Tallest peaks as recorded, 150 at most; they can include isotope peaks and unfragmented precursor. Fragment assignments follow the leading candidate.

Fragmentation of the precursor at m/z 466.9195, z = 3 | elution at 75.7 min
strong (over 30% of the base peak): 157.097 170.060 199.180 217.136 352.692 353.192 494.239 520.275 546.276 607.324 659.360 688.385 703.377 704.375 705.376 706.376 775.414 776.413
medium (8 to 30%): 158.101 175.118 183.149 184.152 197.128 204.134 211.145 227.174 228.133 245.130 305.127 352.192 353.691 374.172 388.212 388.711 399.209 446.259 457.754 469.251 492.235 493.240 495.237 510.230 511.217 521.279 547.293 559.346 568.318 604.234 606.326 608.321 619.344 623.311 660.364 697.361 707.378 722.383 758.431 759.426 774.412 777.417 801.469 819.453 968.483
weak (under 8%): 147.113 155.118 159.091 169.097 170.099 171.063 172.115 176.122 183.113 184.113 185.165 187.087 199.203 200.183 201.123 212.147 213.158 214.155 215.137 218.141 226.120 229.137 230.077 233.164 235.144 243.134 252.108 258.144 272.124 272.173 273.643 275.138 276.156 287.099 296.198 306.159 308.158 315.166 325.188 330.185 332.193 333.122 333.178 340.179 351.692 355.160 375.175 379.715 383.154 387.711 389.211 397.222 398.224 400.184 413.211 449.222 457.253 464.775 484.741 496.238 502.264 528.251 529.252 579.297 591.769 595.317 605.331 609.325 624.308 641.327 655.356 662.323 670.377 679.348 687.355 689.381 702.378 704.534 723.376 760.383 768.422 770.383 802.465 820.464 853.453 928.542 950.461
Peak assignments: {"175.118": "y1", "176.122": "y1 M+1", "214.155": "a2", "273.643": "y4 2+", "330.185": "y5 2+", "379.715": "y6 2+", "399.209": "y3", "464.775": "y8 2+", "510.230": "b5-H2O", "511.217": "b5-NH3", "546.276": "y4", "579.297": "y10 2+", "623.311": "b6-H2O", "641.327": "b6", "659.360": "y5", "660.364": "y5 M+1", "722.383": "b7-H2O", "723.376": "b7-NH3", "758.431": "y6", "928.542": "y8"}
Suggested sequence: QLDNGLVLFSHR [confident]
Elemental formula: C62H99N19O18; Monoisotopic mass: 1397.7415 Da; Error: -3.5 ppm; Explained intensity: 13%; Bond coverage: 7 of 11; Precursor neutral mass: 1397.737 Da; Peptide ends: one end was not made by the enzyme; Stretches of unproven order: Q1-L2, D3-N4, G5-L6, S10-H11

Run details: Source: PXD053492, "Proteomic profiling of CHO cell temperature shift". Organism(s): Cricetulus griseus. Experimental condition: strain: CHO-K1 (monoclonal antibody producing); material: cells; medium: SFM-II; treatment: temperature shift to 31 °C. Digestion enzyme: trypsin. How were the spectra acquired? On Orbitrap Eclipse, using HCD.